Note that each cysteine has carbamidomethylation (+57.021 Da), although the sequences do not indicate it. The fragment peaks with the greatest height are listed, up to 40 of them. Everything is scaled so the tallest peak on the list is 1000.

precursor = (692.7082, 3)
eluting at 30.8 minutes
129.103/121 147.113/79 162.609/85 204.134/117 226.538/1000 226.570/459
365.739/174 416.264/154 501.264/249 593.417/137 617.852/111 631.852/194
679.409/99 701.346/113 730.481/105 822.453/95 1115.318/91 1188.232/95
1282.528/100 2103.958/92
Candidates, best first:
1) RPILIHTSGTGEIAEPAEGK (confidence 0.90)
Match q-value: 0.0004; Observed mass: 2075.103 Da; Order not fixed by the main ion series: R1-I5, S8-E12, A14-E15, P16-E18
Assigned peaks: 129.103 = y1-H2O, 147.113 = y1, 204.134 = y2, 365.739 = b6++, 416.264 = b7++, 501.264 = y5, 593.417 = b5, 631.852 = b12++, 701.346 = y7, 730.481 = b6

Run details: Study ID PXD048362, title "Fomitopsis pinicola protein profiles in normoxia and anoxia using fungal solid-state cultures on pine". In terms of species, the sample is from Fomitopsis pinicola. Peptides were generated by digestion with trypsin. Mass spectrometer used: Orbitrap Exploris 480.